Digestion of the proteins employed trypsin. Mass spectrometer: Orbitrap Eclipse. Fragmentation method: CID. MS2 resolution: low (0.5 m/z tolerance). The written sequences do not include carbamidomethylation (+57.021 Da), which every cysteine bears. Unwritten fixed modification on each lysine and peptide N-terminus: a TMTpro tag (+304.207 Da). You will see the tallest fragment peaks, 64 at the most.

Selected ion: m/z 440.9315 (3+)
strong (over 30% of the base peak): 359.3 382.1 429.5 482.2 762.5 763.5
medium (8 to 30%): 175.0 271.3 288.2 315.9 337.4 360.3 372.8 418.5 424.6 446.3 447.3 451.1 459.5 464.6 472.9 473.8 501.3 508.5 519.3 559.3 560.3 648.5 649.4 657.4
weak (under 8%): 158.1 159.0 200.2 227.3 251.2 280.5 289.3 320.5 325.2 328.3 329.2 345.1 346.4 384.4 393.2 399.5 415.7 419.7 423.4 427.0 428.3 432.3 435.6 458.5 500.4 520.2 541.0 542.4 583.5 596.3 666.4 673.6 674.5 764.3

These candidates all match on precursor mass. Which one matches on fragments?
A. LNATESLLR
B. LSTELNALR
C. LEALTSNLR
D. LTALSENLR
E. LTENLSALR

Answer: E
b and y ions matched in the spectrum: 4 for A, 5 for B, 3 for C, 4 for D and 12 for E.

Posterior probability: 0.99
Assigned peaks:
b5-18^2+ 429.5
b4^2+ 382.1
y3 359.3
b4 762.5
b6^2+ 482.2
b3 648.5
y5 559.3
b2 519.3
y4 446.3
b7-18^2+ 508.5
y2-17 or y5-18^2+ 271.3
b6-18^2+ 472.9
y1 175.0
y2 288.2
y6^2+ 337.4
b4-18^2+ 372.8
b2-18 501.3
b2 iso1 520.2